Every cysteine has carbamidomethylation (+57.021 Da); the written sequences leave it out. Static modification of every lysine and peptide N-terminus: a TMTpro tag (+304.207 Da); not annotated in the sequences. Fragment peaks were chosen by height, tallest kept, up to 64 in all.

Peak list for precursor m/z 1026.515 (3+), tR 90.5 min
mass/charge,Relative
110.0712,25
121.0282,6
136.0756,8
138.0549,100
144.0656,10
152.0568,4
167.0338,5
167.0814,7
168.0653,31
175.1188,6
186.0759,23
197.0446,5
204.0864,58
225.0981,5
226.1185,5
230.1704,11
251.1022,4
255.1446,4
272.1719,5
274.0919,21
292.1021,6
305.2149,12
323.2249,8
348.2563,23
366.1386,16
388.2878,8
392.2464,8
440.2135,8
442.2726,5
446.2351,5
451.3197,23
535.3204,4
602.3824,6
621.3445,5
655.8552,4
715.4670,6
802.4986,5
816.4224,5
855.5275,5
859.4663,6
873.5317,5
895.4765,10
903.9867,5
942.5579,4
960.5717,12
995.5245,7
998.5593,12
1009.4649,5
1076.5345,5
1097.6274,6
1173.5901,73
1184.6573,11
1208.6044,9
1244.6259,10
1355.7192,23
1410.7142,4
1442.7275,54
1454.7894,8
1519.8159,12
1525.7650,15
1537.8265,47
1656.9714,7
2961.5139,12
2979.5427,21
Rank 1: SPLLSASHSGNVT(ph)PTAPPYLQESSPR - 99%
Modifications: phosphorylation on T13
Theoretical neutral mass: 3076.5191 Da
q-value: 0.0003
Observed mass: 3076.523 Da
Peaks accounted for: imm H 110.0712, imm Y 136.0756, y1 175.1188, internal SH 225.0981, y2-NH3 255.1446, y2 272.1719, cleaved tag 305.2149, b1 392.2464, y4 446.2351, b3 602.3824, b10(2+) 621.3445, b4 715.4670, b5 802.4986, y7 816.4224, b6-H2O 855.5275, b6 873.5317, b16-H3PO4(2+) 903.9867, b7-H2O 942.5579, b7 960.5717, y9 1076.5345, b8 1097.6274, y10 1173.5901, b9 1184.6573, y11 1244.6259, b11 1355.7192, y13 1442.7275, b12 1454.7894, y14-H3PO4 1525.7650, b13-H3PO4 1537.8265

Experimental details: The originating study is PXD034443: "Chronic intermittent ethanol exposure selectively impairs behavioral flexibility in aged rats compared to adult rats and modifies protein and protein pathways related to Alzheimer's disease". Biological source: Rattus norvegicus. Experimental condition: material: hippocampus; time: aged (70 weeks old at start); extract: phosphopeptide enrichment; tmt mix: ethanol gavage and water gavage rats; fraction: 5. The protease here was trypsin. Note that the instrument was Q Exactive HF.